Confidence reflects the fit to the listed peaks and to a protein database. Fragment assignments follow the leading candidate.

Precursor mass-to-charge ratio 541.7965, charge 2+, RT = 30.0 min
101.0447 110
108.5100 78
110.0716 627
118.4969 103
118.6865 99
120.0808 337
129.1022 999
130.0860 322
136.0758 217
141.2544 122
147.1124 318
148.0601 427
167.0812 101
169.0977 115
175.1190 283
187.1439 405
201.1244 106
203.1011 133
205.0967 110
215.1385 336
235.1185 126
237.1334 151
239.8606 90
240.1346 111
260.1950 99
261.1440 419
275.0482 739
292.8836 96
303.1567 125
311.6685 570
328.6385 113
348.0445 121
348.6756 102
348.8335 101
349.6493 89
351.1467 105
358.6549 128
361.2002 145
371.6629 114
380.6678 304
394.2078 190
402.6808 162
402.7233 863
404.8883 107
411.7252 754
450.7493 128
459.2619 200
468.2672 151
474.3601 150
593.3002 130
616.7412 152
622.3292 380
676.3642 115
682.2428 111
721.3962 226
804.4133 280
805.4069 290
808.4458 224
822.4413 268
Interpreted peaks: {"110.07": "immonium H", "148.06": "y1+", "240.13": "b2-NH3+", "261.14": "y2+", "303.16": "b5-NH3++", "311.67": "b5++", "361.20": "b6++", "402.72": "b7-H2O++", "411.73": "b7++", "459.26": "b8-H2O++", "468.27": "b8++", "622.33": "b5+", "721.40": "b6+", "805.41": "b7-NH3+", "822.44": "b7+"}
Peptide matches:
- KQEVHVTIE (90%)
PTMs: none; Matched intensity: 39%; Cleavages seen: 4 of 8; From protein: Heme-binding protein 2 (AXG93_2931s1350, A0A176VX92); Position in protein: 219-227; Species: Marchantia polymorpha; Residues whose order the peaks leave open: K1-H5

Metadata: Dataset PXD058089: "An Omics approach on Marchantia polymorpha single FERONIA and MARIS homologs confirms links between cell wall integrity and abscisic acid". Source organism: Marchantia polymorpha. The sample: run type: fraction series; material: thallus with rhizoids; pooled conditions: Tak-1, Tak-2, Mpfer-1, Mpmri-1; extract: strong cation exchange fractionation; fraction: SCX fraction 7. Proteins were subjected to digestion with trypsin. These are HCD spectra acquired on Q Exactive Plus.